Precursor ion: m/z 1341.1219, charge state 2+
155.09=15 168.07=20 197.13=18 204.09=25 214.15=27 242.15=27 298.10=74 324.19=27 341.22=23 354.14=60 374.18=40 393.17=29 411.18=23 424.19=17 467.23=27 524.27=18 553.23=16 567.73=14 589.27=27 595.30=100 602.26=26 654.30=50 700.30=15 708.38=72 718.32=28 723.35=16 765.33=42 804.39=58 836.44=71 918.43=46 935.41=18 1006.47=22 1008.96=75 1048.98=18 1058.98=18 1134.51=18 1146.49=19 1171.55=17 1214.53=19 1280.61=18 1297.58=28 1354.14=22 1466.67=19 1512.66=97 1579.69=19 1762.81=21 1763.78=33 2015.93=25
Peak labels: y3+ +HAF = 374.18; y5+ +SQ = 589.27; y6+ +E = 718.32; y8+ +SL = 918.43; y10+ +TD = 1134.51; y11+ +Y = 1297.58; y13+ +SQ = 1512.66; b2+ +QL = 242.15; b3+ +V = 341.22; y6-H2O+ = 700.30; b3-NH3+ = 324.19; b6-NH3+ = 654.30; b22-NH3++ = 1214.53; a2+ = 214.15; int. SQHA = 424.19
Putative IDs:
#1 QLVSNENGDLVSQYTDSLESQHAF, fairly high
Modified residues: none
Formula: C114H173N31O44
Theoretical neutral mass: 2680.2253 Da
Explained intensity: 31%
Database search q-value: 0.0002
Protein: Fibrinogen beta chain (LOC106578170, A0A1S3NAJ7)
Protein positions: 155-178
Taxon: Salmo salar

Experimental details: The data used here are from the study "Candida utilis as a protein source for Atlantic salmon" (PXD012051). The sample originates from Salmo salar. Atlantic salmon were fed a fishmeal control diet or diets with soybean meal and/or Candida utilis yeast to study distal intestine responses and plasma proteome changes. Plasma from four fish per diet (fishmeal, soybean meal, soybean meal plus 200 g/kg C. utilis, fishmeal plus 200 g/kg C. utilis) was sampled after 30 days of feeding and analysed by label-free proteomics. Sample conditions: material: blood plasma. Digestion: trypsin. Instrument for these spectra: Q Exactive.